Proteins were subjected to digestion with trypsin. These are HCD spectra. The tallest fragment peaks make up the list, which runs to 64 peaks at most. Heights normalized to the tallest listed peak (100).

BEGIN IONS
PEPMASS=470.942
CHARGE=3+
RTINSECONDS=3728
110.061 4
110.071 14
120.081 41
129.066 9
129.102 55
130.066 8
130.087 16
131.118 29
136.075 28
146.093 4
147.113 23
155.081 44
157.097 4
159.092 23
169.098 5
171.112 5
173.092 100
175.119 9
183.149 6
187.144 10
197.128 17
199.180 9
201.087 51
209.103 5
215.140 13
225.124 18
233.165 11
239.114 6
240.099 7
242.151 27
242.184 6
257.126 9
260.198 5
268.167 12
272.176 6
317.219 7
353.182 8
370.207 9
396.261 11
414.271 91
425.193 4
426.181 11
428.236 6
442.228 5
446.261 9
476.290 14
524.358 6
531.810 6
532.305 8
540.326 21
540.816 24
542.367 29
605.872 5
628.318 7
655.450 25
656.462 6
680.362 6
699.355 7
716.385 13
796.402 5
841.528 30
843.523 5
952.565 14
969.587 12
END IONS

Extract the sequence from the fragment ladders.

Precursor m/z 470.942, charge 3+, neutral mass 1409.804 Da.

y series from the C-terminal end, starting value H2O + H+ (19.018):
y1 147.113: +128.095 = K
y2 260.198: +113.085 = L/I
y3 317.219: +57.021 = G
y4 414.271: +97.052 = P
y5 542.367: +128.096 = K
y6 655.450: +113.083 = L/I
y7 841.528: +186.078 = W
y8 969.587: +128.059 = Q
How far from the last y ion to MH+? 441.22 = a gap, not read here

The b series goes from the N-terminus, and its starting value is a proton (1.007):
b2 201.087: +200.080 = maybe A + E; order not shown
b4 442.228: +241.141 = maybe L/I + Q; order not shown

So far the sequence reads {200.080}{241.141}QWLKPGLK, with masses in place of the unread parts. Read L as L or I.

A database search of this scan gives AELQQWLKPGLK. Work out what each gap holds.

200.080 Da is AE, whose residues add up to 200.080.
241.141 Da is LQ, whose residues add up to 241.143.
Total: 1409.803 Da calculated, 1409.804 Da from the precursor.

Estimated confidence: almost certain, 99%
Ions assigned: y1-18 129.102; y1-17 130.087; y1 147.113; internal PG 155.081; imm W 159.092; internal GL 171.112; a2 173.092; b2 201.087; internal LQ 242.151; internal QQ 257.126; y2 260.198; internal PGL 268.167; y3 317.219; internal LQQ 370.207; y4-18 396.261; y4 414.271; b4 442.228; y9-17^2 540.816; y5 542.367; y10^2 605.872; y6 655.450; y7 841.528; y8-17 952.565; y8 969.587